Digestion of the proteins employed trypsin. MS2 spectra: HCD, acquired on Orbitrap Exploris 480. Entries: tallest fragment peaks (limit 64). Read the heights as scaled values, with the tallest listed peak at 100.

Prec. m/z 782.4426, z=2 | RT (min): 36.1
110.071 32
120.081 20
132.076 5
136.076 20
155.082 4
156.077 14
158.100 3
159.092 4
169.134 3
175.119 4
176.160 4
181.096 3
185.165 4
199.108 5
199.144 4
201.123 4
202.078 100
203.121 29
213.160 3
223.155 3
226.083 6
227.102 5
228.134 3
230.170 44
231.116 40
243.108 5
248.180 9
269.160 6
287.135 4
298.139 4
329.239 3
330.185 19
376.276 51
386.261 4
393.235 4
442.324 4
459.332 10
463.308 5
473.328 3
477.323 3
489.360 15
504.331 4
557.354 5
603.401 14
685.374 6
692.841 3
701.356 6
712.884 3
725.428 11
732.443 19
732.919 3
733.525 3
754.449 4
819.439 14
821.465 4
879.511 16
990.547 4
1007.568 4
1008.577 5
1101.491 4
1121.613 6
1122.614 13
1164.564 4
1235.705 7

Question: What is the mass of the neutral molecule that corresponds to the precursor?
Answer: Neutral mass = 2 × (m/z − 1.00728) = 1562.871 Da.

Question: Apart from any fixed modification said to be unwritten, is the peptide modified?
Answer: Yes, as follows: a TMT 6/10/11-plex tag on K11.

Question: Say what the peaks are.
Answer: 376.276 [y1]; 489.360 [y2]; 603.401 [y3]; 732.443 [y4]; 879.511 [y5]; 1007.568 [y6]; 1121.613 [y7]; 231.116 [b2]; 330.185 [b3]; 685.374 [b6]; 990.547 [y6-NH3]; 203.121 [a2]; 120.081 [Imm-F]; 230.170 [whole tag]; 1008.577 [y6 13C]

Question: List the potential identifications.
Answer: MVVLNQFENLK[TMT6plex] [99%]